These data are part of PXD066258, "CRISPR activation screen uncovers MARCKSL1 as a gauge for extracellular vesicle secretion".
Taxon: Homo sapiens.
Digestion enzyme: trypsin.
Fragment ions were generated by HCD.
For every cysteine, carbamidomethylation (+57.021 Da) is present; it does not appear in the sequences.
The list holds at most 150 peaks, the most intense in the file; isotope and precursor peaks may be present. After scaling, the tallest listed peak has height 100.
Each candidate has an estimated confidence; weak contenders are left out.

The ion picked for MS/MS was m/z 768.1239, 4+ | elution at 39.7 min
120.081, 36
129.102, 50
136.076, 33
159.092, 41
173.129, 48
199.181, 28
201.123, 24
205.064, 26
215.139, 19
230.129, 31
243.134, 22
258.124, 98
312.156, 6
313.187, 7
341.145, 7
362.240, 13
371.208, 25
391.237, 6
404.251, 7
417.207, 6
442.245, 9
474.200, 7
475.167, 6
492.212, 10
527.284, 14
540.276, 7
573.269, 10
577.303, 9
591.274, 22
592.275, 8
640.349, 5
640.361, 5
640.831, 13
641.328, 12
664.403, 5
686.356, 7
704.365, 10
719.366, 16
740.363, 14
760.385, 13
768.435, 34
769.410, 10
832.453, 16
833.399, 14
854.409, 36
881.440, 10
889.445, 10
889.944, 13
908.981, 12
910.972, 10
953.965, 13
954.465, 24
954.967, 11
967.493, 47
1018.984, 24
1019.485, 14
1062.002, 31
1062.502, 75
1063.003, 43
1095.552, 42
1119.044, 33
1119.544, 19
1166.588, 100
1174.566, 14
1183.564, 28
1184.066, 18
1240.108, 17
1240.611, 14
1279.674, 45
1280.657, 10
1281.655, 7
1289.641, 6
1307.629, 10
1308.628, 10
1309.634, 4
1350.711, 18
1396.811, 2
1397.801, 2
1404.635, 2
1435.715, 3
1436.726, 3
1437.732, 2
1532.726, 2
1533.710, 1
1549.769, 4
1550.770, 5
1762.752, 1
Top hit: M(+15.99)GSSLVIEISEEEVN(+0.98)KMESQLQNDSKK (0.60)
Fragment matches:
y1-H2O 129.10
b2 205.06
y4-H2O++ 230.13
y3 362.24
b5-H2O 474.20
int(SEEE) 475.17
b5 492.21
b6-CH4SO 527.28
b6-H2O 573.27
b6 591.27
b6 isotope 592.28
b7-H2O 686.36
b7 704.37
y6 719.37
b8-CH4SO 769.41
y7 832.45
b8 833.40
y15++ 889.94
y16++ 954.47
y16++ isotope 954.97
y17++ 1018.98
y17++ isotope 1019.49
y18++ 1062.50
y18++ isotope 1063.00
y19++ 1119.04
y19++ isotope 1119.54
y20-H2O++ 1174.57
y20++ 1183.56
y20++ isotope 1184.07
y21++ 1240.11
y21++ isotope 1240.61
y22++ 1289.64
y11 1307.63
y11 isotope 1308.63
y11 2nd isotope 1309.63
y12 1435.72
y12 isotope 1436.73
y12 2nd isotope 1437.73
y13-H2O 1532.73
y13-NH3 1533.71
y13 1550.77